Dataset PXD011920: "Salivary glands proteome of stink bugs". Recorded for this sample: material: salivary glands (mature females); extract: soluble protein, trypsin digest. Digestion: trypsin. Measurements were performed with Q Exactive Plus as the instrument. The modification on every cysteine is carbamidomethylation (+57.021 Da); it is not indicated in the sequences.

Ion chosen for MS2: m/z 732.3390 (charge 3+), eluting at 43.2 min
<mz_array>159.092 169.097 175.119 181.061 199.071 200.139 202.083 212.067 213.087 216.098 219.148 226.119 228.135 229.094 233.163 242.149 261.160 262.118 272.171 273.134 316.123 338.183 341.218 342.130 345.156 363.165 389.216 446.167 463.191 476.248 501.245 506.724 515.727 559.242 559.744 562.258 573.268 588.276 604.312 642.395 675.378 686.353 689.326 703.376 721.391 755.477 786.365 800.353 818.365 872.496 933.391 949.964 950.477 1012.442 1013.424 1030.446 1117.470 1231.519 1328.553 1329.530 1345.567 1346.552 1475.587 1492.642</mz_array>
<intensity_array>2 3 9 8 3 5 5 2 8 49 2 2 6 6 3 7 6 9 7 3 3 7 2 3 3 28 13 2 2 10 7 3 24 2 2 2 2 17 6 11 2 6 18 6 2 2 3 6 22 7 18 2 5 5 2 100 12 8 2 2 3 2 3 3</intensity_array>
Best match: SQFLQVFNNSPDETSYYR
Assignment confidence: 99%
Modified residues: none; Elemental formula: C98H139N25O33; Theoretical neutral mass: 2193.9967 Da; Precursor mass error: -0.7 ppm; Intensity explained: 85%; Backbone bonds with an ion: 16 of 17; Neutral mass: 2193.995 Da
Annotated peaks:
ion	m/z
y(1)	175.119
b(2)-NH3	199.071
int(QV-CO)	200.139
int(NS)	202.083
int(PD)	213.087
b(2)	216.098
int(QV)	228.135
int(NN)	229.094
int(FL-CO)	233.163
int(LQ)	242.149
int(FL)	261.160
int(FN)	262.118
int(NNS)	316.123
y(2)	338.183
int(LQV)	341.218
int(PDE)	342.130
b(3)-H2O	345.156
b(3)	363.165
int(QFL)	389.216
int(FNNS)	463.191
b(4)	476.248
y(3)	501.245
y(8)-H2O++	506.724
y(8)++	515.727
y(9)++	559.242
y(9)++ 13C	559.744
y(4)	588.276
b(5)	604.312
a(6)	675.378
b(6)-NH3	686.353
y(5)	689.326
b(6)	703.376
y(6)-H2O	800.353
y(6)	818.365
y(7)	933.391
y(8)-H2O	1012.442
y(8)-NH3	1013.424
y(8)	1030.446
y(9)	1117.470
y(10)	1231.519
y(11)	1345.567
y(12)	1492.642